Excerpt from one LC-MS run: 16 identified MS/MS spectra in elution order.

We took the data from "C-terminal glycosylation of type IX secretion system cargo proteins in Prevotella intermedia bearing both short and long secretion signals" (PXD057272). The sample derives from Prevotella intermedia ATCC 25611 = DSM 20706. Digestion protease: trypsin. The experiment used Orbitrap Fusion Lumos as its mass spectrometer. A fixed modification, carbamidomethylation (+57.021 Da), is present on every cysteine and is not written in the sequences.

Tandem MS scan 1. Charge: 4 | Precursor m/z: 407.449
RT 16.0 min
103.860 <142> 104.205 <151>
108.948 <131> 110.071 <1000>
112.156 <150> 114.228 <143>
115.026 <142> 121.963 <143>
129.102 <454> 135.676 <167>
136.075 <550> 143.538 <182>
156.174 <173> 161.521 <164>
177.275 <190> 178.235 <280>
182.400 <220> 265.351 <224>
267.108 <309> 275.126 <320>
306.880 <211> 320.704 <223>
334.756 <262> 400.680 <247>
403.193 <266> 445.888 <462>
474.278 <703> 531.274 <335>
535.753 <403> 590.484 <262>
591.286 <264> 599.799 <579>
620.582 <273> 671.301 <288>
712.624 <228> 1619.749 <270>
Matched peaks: y4 (474.278), y9²⁺ (531.274), y10²⁺ (599.799), y11³⁺ (445.888), y1-H2O (129.102), y10-NH3²⁺ (591.286), prec-NH3⁴⁺ (403.193), imm H (110.071), imm Y (136.075)
Call: AGYHHESENKGNRK, probability 90%
Calculated mass: 1625.7659 Da; Observed mass: 1625.767 Da

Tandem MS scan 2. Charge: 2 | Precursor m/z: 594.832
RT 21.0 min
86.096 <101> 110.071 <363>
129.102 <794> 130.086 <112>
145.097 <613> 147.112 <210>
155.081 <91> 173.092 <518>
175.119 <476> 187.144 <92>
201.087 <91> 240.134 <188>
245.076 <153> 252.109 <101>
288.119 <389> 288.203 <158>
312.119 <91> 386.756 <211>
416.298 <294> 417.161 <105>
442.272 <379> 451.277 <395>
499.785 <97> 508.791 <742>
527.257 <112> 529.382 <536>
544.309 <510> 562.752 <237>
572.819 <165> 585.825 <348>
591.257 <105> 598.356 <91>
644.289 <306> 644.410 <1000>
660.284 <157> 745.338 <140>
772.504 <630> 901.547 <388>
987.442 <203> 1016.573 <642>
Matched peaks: y1 (175.119), y2 (288.203), y3 (416.298), y4 (529.382), y5 (644.410), y6 (772.504), y6²⁺ (386.756), y7 (901.547), y7²⁺ (451.277), y8 (1016.573), y8²⁺ (508.791), y9²⁺ (544.309), b2 (173.092), b3 (288.119), b4 (417.161), b6 (660.284), y7-H2O²⁺ (442.272), y8-H2O²⁺ (499.785), b2-H2O (155.081), a2 (145.097), prec-H2O²⁺ (585.825), int(DE) (245.076), imm L/I (86.096)
Call: TADEKDIKLR, probability 99%
Calculated mass: 1187.6510 Da; Observed mass: 1187.649 Da

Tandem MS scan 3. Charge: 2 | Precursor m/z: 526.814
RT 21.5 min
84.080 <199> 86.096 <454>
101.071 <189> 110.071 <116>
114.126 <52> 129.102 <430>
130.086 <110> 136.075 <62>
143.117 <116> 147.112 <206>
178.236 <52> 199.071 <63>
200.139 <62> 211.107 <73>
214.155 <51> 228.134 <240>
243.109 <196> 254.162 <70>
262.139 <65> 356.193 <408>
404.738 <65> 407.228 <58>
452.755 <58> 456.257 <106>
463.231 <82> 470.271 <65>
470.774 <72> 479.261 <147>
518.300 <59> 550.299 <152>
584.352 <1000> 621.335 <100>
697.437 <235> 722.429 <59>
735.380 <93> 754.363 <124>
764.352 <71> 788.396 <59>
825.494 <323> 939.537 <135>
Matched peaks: y1 (147.112), y5 (584.352), y6 (697.437), y7 (825.494), y8 (939.537), y8²⁺ (470.271), b2 (228.134), b3 (356.193), b6 (722.429), y1-H2O (129.102), y1-NH3 (130.086), y7-NH3²⁺ (404.738), b2-NH3 (211.107), a2 (200.139), prec-NH3²⁺ (518.300), int(NQ) (243.109), int(PR) (254.162), imm K-NH3 (84.080), imm L/I (86.096), imm Q (101.071), y8²⁺+i (470.774)
Call: INQIPRPSK, probability 99%
Calculated mass: 1051.6138 Da; Observed mass: 1051.613 Da

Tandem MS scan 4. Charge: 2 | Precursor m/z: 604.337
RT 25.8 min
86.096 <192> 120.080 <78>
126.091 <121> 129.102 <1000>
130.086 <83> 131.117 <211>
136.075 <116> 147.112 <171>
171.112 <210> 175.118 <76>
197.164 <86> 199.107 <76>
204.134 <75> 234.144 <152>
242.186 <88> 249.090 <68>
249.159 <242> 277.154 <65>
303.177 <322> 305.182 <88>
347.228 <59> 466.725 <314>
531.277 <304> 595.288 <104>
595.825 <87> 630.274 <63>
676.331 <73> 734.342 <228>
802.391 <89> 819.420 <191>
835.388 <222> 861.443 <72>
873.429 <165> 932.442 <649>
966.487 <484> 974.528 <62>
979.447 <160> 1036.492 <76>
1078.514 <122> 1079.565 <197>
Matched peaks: y1 (147.112), y2 (234.144), y3 (347.228), y7 (819.420), y8 (966.487), y9 (1079.565), b2 (242.186), b7 (861.443), b8 (974.528), y1-H2O (129.102), y1-NH3 (130.086), y7-NH3 (802.391), prec-NH3²⁺ (595.825), imm L/I (86.096), imm F (120.080)
Call: KLFSEQQLSK, probability 99%
Calculated mass: 1206.6608 Da; Observed mass: 1206.659 Da

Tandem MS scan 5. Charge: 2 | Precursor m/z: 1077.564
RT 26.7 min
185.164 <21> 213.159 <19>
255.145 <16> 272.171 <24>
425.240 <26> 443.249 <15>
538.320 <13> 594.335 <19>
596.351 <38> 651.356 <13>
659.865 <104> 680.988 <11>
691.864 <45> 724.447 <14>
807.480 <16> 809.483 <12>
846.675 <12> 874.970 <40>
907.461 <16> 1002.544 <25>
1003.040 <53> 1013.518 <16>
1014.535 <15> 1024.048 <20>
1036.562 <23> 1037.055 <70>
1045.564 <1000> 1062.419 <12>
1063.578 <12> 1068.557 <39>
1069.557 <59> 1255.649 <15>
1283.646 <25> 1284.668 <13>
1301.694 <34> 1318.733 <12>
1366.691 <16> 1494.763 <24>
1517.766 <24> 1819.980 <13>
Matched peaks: y2 (272.171), y5 (596.351), y6 (724.447), y11²⁺ (691.864), b2 (213.159), b4 (443.249), b11 (1283.646), y2-NH3 (255.145), y7-CH4SO (807.480), y11-CH4SO²⁺ (659.865), b4-H2O (425.240), b5-H2O (538.320), b12-CH4SO (1366.691), a2 (185.164), a11 (1255.649), prec-CH4SO²⁺ (1045.564), prec-H2O²⁺ (1068.557)
Call: IVETISEPREEM(+15.99)KPQVPR, probability 90%
Calculated mass: 2153.1151 Da; Protein: Polyribonucleotide nucleotidyltransferase (pnp, A0A2G9IGZ6); Residues: 547-564; Protein's organism: Prevotella intermedia; Observed mass: 2153.113 Da

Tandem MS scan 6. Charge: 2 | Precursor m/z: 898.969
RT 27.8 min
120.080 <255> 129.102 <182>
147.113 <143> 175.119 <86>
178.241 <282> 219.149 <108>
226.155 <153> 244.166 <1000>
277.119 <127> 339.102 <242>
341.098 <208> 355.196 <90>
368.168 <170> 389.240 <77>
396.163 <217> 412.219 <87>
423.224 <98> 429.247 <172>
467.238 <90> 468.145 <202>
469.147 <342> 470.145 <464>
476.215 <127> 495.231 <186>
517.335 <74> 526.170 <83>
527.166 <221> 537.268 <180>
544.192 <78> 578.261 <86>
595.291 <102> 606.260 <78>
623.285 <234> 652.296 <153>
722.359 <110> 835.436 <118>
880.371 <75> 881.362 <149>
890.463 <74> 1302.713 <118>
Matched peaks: y1 (147.113), y3 (389.240), y4 (517.335), y11 (1302.713), b4 (396.163), b5 (495.231), b6 (623.285), b7 (722.359), b8 (835.436), y1-H2O (129.102), b6-NH3 (606.260), a4 (368.168), a5 (467.238), a6 (595.291), prec-NH3²⁺ (890.463)
Call: SGNHVQVIMNAEKLEK, probability 99%
Calculated mass: 1795.9251 Da; Observed mass: 1795.923 Da

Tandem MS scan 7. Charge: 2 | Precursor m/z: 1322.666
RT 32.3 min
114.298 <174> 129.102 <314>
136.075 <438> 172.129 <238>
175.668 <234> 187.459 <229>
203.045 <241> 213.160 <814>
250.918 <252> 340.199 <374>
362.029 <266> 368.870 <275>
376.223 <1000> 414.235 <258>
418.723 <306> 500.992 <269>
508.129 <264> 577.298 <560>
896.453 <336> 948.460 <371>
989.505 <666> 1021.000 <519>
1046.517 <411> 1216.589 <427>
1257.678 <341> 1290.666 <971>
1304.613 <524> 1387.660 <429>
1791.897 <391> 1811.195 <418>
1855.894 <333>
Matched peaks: y7 (948.460), y11 (1387.660), y15 (1855.894), y17²⁺ (1021.000), y20²⁺ (1216.589), b2 (213.160), b3 (376.223), b11 (1257.678), y1-H2O (129.102), y15-CH4SO (1791.897), prec-CH4SO²⁺ (1290.666), int(KPN) (340.199), int(LDGK) (414.235), imm Y (136.075)
Call: IVYLDGKPNKEPENVQYTYM(+15.99)VK, probability 90%
Calculated mass: 2643.3254 Da; Protein: Signal peptidase I (D2S45_12490, A0A3R8I5K5); Residues: 270-291; Protein's organism: Prevotella intermedia; Observed mass: 2643.317 Da

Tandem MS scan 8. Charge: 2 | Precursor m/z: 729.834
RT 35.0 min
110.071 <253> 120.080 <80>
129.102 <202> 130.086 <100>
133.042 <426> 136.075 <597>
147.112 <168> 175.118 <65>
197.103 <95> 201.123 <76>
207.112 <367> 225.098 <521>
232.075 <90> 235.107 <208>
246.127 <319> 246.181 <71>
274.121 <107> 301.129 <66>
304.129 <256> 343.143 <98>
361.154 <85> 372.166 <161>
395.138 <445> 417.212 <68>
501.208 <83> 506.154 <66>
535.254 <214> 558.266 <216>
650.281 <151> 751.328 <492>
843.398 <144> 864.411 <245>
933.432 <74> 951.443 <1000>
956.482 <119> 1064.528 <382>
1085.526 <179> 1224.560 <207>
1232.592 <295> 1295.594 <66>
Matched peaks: y1 (147.112), y2 (246.181), y4 (535.254), y5 (650.281), y6 (751.328), y7 (864.411), y8 (951.443), y9 (1064.528), y10 (1224.560), y11 (1295.594), b2 (235.107), b3 (395.138), y1-H2O (129.102), y1-NH3 (130.086), y8-H2O (933.432), a2 (207.112), int(LS) (201.123), int(AC) (232.075), int(CL-CO) (246.127), int(CL) (274.121), int(CLS-H2O) (343.143), int(CLS) (361.154), int(TDCE) (506.154), imm C(cam) (133.042), imm Y (136.075)
Call: YACLSITDCEVK, probability 99%
Calculated mass: 1457.6531 Da; Protein: Phenylalanine--tRNA ligase beta subunit (pheT, A0A2A6EHW7); Residues: 229-240; Protein's organism: Prevotella intermedia; Observed mass: 1457.653 Da

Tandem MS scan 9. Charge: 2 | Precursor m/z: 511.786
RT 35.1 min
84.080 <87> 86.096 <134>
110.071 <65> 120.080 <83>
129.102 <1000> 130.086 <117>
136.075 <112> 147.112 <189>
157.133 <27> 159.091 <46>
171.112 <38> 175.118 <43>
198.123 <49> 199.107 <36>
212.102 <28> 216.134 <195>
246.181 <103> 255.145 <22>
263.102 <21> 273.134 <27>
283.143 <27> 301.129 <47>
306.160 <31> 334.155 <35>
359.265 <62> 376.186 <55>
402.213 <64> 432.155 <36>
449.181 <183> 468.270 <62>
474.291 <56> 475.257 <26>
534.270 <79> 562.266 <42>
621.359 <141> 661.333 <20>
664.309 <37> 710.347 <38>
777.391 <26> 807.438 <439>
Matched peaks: y1 (147.112), y2 (246.181), y3 (359.265), y4 (474.291), y5 (621.359), y6 (807.438), y7²⁺ (468.270), b2 (216.134), b3 (402.213), b5 (664.309), b6 (777.391), y1-H2O (129.102), y1-NH3 (130.086), b2-H2O (198.123), b2-NH3 (199.107), int(FD) (263.102), int(WF-CO) (306.160), int(WF) (334.155), int(FDI) (376.186), int(WFD) (449.181), int(FDIV) (475.257), int(WFDI) (562.266), imm K-NH3 (84.080), imm L/I (86.096), imm F (120.080), imm W (159.091)
Call: SKWFDIVK, probability 99%
Calculated mass: 1021.5597 Da; Observed mass: 1021.557 Da

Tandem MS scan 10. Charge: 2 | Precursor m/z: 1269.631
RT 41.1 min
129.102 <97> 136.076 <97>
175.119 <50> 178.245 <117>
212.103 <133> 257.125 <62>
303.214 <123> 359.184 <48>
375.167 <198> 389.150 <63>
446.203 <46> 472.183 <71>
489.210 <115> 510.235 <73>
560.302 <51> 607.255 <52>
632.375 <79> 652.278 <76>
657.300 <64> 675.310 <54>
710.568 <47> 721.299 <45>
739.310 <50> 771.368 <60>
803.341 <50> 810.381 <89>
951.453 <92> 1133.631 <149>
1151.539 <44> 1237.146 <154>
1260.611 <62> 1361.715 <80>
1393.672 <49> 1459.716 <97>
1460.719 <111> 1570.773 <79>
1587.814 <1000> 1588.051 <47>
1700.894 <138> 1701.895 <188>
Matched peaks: y2 (303.214), y5 (632.375), y9 (1133.631), y11 (1361.715), y13 (1587.814), y14 (1700.894), b3 (375.167), b5 (652.278), b6 (739.310), b8 (951.453), y1-H2O (129.102), y13-NH3 (1570.773), b6-H2O (721.299), prec-H2O²⁺ (1260.611), int(PN) (212.103), int(PNYN) (489.210), int(PNYNSV) (675.310), imm Y (136.076), y14+i (1701.895)
Call: YPNYNSVIPENNPYQITIDRK, probability 85%
Calculated mass: 2537.2551 Da; Protein: Beta sliding clamp (dnaN, A0A2D3N9J5); Residues: 243-263; Protein's organism: Prevotella intermedia; Observed mass: 2537.247 Da

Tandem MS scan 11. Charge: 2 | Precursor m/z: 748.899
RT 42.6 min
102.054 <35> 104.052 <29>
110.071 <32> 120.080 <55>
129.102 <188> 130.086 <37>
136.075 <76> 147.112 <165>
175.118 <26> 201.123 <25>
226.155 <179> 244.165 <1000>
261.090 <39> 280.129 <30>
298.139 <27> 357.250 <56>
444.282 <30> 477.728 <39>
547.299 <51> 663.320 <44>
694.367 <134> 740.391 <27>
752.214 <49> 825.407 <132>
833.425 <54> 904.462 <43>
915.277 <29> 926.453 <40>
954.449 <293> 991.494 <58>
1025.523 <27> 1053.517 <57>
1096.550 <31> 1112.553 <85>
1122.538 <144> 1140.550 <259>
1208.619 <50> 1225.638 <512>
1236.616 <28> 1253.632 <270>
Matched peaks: y1 (147.112), y2 (244.165), y3 (357.250), y4 (444.282), b4 (547.299), b5 (694.367), b6 (825.407), b7 (954.449), b7²⁺ (477.728), b8 (1053.517), b9 (1140.550), b10 (1253.632), y1-H2O (129.102), y1-NH3 (130.086), y2-H2O (226.155), b9-H2O (1122.538), b10-NH3 (1236.616), a7 (926.453), a8 (1025.523), a9 (1112.553), a10 (1225.638), prec-NH3²⁺ (740.391), int(SL) (201.123), int(ME) (261.090), imm E (102.054), imm M (104.052), imm F (120.080), imm Y (136.075)
Call: RYNLFMEVSLPK, probability 99%
Calculated mass: 1495.7857 Da; Protein: Uncharacterized protein (D2S45_08485, A0A3R8HI37); Residues: 109-120; Protein's organism: Prevotella intermedia; Observed mass: 1495.783 Da

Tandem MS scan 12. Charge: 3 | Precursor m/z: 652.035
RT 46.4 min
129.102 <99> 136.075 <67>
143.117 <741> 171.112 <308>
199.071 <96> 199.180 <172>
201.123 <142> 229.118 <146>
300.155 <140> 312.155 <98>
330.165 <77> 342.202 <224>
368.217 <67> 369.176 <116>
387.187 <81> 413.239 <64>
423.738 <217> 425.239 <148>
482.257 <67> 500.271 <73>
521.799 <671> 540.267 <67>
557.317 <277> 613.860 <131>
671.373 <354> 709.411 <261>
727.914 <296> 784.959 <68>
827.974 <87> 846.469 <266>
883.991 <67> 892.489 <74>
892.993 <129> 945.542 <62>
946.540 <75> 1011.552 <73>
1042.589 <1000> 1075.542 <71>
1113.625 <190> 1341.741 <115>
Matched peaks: y6 (709.411), y7 (846.469), y7²⁺ (423.738), y8 (945.542), y9 (1042.589), y9²⁺ (521.799), y10 (1113.625), y10²⁺ (557.317), y11²⁺ (613.860), y12 (1341.741), y12²⁺ (671.373), y13²⁺ (727.914), y15²⁺ (827.974), y16²⁺ (892.489), b2 (171.112), b3 (300.155), b4 (387.187), b5 (500.271), b4-H2O (369.176), b5-H2O (482.257), a2 (143.117), int(SL) (201.123), int(ID) (229.118), int(IES-H2O) (312.155), int(IES) (330.165), int(LID) (342.202), int(IDLA) (413.239), y16²⁺+i (892.993)
Call: GIESLIDLAPVHNLGHLR, probability 99%
Calculated mass: 1953.0796 Da; Protein: Acetate kinase (ackA, A0A1P8JJ29); Residues: 112-129; Protein's organism: Prevotella intermedia; Observed mass: 1953.083 Da

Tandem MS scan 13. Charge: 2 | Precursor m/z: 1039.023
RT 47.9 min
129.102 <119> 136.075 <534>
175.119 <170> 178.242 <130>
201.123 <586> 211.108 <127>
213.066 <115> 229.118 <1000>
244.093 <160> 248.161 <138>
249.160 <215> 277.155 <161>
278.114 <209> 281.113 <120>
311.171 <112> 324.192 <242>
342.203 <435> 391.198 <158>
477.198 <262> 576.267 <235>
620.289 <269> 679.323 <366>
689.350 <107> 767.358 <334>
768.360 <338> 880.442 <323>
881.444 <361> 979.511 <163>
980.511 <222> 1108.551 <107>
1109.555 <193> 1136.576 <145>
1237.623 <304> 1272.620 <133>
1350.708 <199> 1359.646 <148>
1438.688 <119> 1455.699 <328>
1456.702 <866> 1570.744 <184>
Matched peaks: y1 (175.119), y5 (679.323), y10 (1136.576), y11 (1237.623), y12 (1350.708)
Call: GSPVNNSALTSTGLVPFMER, probability 90%
Calculated mass: 2076.0310 Da; Observed mass: 2076.031 Da
Likely co-fragmented peptide: EVLYNPSYEVLFNEETK, charge 2, m/z 1037.50; its peaks: b2 (229.118), y2 (248.161), b3 (342.203), y5 (620.289), y6 (767.358), y7 (880.442), y8 (979.511), y9 (1108.551), y12 (1455.699)

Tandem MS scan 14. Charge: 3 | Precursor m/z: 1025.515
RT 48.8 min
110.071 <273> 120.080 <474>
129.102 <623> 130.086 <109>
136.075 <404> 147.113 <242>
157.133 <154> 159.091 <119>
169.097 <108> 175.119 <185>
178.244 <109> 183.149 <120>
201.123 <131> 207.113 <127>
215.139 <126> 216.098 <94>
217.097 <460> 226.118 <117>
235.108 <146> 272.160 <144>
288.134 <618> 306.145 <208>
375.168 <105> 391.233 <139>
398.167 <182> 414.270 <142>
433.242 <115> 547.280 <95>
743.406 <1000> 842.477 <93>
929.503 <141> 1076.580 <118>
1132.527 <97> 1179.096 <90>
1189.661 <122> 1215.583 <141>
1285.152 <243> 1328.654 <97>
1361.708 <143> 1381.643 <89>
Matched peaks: y1 (147.113), y5 (433.242), y6 (547.280), y8 (743.406), y9 (842.477), y10 (929.503), y11 (1076.580), y12 (1189.661), y14 (1361.708), y23²⁺ (1179.096), y25²⁺ (1285.152), y26²⁺ (1328.654), b2 (235.108), b3 (306.145), y1-H2O (129.102), y1-NH3 (130.086), y2-NH3 (201.123), b2-H2O (217.097), b3-H2O (288.134), a2 (207.113), int(TI) (215.139), int(GGT) (216.098), int(SAI) (272.160), int(PDGQ) (398.167), imm F (120.080), imm Y (136.075)
Call: FSAISPDGQTIAFSYKGDIFSVPVNGGTAK, probability 90%
Calculated mass: 3073.5397 Da; Observed mass: 3073.523 Da

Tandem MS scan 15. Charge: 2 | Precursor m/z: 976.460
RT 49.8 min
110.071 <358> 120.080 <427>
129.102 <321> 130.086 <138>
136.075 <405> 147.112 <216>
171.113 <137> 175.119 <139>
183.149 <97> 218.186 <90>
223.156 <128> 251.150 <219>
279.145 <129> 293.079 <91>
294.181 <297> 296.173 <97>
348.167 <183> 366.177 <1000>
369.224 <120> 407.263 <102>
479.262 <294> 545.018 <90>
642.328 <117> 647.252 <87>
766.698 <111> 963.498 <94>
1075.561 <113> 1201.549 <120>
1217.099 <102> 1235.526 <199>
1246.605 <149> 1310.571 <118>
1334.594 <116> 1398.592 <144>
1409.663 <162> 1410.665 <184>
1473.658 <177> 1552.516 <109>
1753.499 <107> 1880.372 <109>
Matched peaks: y1 (147.112), y2 (294.181), y3 (407.263), y11 (1473.658), b3 (366.177), b4 (479.262), b5 (642.328), b10 (1235.526), b11 (1398.592), y1-H2O (129.102), y1-NH3 (130.086), y10-CH4SO (1246.605), y11-CH4SO (1409.663), b3-H2O (348.167), b11-CH4SO (1334.594), int(IH-CO) (223.156), int(IH) (251.150), imm H (110.071), imm F (120.080), imm Y (136.075), y11-CH4SO+i (1410.665)
Call: DIHLYTM(+15.99)DTEYFLFK, probability 99%
Calculated mass: 1950.9074 Da; Observed mass: 1950.905 Da

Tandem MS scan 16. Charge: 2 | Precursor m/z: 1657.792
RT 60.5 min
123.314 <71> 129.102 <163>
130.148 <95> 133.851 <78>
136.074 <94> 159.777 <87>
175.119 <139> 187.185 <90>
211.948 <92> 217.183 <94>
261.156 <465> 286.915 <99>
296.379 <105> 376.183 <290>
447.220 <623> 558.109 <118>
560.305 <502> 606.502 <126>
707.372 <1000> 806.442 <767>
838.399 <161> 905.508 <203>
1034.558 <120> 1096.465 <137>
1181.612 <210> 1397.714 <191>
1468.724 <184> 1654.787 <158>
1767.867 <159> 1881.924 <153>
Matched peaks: y2 (261.156), y3 (376.183), y4 (447.220), y5 (560.305), y6 (707.372), y7 (806.442), y8 (905.508), y9 (1034.558), y10 (1181.612), y13 (1468.724), y15 (1654.787), y16 (1767.867), y17 (1881.924), y1-H2O (129.102), b9-H2O (838.399)
Call: LQQGDGGSLEM(+15.99)TSLNLADASEFEVVFLADNK, probability 90%
Calculated mass: 3313.5660 Da; Observed mass: 3313.569 Da